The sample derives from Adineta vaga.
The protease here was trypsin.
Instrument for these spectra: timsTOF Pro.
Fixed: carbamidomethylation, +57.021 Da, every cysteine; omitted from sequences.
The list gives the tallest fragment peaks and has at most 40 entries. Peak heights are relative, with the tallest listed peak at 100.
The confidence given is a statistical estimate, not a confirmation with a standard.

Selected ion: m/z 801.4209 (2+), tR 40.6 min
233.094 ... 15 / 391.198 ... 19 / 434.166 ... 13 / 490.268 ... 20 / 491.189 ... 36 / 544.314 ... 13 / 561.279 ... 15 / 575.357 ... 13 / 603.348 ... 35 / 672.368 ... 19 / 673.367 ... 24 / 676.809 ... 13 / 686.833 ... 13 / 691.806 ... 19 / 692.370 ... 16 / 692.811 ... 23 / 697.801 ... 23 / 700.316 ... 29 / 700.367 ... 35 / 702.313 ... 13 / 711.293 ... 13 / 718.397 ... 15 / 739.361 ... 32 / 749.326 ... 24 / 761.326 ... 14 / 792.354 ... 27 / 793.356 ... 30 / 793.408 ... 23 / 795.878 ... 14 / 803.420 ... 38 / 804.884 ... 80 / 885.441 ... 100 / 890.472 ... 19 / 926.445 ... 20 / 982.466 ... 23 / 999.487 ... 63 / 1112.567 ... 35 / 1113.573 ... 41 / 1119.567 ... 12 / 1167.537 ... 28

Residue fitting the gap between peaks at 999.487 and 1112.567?
The separation is 113.080, consistent with leucine or isoleucine (L/I) at residue mass 113.084.

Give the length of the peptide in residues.
A total of 13 residues.

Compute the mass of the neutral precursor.
The calculation (m/z − 1.00728) × 2 returns 1600.827 Da.

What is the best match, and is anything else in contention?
{"KDFVLNPDEQQLR": "almost certain, 99%"}

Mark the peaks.
391.20  b3+
490.27  b4+
544.31  y4+
575.36  a5+
603.35  b5+
673.37  y5+
700.37  b6-NH3+
885.44  y7+
982.47  y8-NH3+
999.49  y8+
1112.57  y9+
1113.57  y9+ 13C